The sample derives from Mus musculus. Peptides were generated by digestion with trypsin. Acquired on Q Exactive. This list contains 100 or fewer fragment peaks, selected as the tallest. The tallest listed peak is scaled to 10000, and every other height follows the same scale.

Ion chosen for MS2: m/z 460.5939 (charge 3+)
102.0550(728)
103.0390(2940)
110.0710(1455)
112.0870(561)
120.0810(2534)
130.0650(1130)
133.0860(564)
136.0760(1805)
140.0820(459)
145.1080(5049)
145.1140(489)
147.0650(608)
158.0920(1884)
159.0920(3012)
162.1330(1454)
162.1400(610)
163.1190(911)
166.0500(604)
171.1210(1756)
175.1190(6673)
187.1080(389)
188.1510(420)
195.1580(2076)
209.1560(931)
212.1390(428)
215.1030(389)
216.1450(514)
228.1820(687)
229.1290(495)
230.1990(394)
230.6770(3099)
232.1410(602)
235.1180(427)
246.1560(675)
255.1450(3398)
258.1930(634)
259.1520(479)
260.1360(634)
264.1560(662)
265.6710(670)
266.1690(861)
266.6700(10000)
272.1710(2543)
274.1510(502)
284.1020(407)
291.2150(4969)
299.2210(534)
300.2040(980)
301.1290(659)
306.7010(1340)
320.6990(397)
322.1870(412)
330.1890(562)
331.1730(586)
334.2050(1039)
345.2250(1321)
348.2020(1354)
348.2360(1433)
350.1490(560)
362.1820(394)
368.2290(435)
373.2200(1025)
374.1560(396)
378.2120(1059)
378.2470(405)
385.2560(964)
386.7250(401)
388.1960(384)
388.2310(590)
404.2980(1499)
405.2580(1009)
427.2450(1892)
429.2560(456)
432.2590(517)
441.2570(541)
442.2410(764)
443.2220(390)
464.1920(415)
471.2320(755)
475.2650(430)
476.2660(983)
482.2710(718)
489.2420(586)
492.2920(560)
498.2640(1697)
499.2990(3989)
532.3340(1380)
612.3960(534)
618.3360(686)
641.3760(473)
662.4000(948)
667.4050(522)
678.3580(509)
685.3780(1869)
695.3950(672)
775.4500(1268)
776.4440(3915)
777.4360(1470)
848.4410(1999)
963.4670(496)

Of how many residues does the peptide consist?
It contains 8 residues.

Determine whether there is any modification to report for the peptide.
Yes. Mods: an iTRAQ 4-plex tag on the N-terminus and an iTRAQ 4-plex tag on K1.

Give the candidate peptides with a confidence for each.
(itraq4)-K(itraq4)DYWNLPR
Chance of being right: 99%

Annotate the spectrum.
b2^2 = 266.67 | y1 = 175.12 | intact tag = 145.11 | y4 = 499.30 | y2-17 = 255.15 | imm. W = 159.09 | y2 = 272.17 | y6 = 848.44 | y1-17 = 158.09 | y5 = 685.38 | imm. Y = 136.08 | b5^2 = 498.26 | b2 = 532.33 | b3^2 = 348.20 | y3 = 385.26 | b1^2 = 209.16 | y4-17 = 482.27 | b3 = 695.40 | imm. R-17 = 112.09 | a3 = 667.41 | y7 = 963.47 | y5^3 = 229.13 | y3-17 = 368.23 | internal YWN = 464.19